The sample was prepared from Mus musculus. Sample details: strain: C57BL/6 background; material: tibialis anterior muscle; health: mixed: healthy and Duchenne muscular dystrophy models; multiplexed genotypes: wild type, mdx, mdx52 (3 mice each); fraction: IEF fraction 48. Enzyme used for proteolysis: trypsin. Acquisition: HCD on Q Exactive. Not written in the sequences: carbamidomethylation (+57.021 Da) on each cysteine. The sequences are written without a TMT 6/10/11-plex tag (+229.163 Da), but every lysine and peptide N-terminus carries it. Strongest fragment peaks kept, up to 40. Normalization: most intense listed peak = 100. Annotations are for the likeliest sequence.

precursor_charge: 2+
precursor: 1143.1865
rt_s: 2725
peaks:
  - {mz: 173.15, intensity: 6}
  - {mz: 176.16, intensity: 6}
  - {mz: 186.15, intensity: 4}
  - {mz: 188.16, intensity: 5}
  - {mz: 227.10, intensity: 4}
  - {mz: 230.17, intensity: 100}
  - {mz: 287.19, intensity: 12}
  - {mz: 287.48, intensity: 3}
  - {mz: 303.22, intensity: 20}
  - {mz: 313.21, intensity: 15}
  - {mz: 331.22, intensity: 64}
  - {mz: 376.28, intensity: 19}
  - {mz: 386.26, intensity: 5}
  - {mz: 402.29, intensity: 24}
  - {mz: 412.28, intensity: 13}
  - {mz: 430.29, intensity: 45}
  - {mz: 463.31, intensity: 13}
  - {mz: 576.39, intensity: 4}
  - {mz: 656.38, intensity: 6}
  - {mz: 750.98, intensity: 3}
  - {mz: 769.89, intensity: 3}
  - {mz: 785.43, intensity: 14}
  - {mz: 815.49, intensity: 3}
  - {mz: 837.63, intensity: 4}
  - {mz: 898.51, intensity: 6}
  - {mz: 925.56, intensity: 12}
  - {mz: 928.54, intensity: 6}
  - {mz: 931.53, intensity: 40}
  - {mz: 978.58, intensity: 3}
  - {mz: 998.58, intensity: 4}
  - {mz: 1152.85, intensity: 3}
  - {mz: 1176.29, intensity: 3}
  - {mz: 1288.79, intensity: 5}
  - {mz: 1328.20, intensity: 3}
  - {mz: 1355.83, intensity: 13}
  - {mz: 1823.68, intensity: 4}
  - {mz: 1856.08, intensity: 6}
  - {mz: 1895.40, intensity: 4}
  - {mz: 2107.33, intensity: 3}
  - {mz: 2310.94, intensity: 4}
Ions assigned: 376.28 -> y(1) +K | 463.31 -> y(2) +S | 576.39 -> y(3) +L | 931.53 -> y(6) +PEE | 1288.79 -> y(7) +K | 750.98 -> y(9)++ +LV | 815.49 -> y(10)++ +E | 1856.08 -> y(12) +PE | 928.54 -> y(12)++ | 331.22 -> b(1) +T | 430.29 -> b(2) +V | 656.38 -> b(4) +PE | 785.43 -> b(5) +E | 898.51 -> b(6) +L | 412.28 -> b(2)-H2O | 303.22 -> a(1) | 402.29 -> a(2) | 227.10 -> internal-PE | 925.56 -> internal-PEELVK | 230.17 -> intact tag
Call: TVPEELVKPEELSK
Match confidence: 99%
Mods: only the fixed ones; Formula: C95[13C]12H180N19[15N]3O31; Precursor error: +3.8 ppm; Matched intensity: 79%; Backbone bonds with an ion: 10 of 13; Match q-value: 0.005; From protein: Pre-mRNA-processing factor 19 (Prpf19, Q99KP6); Neutral mass: 2284.358 Da; Residues whose order the peaks leave open: P3-E4, P9-E11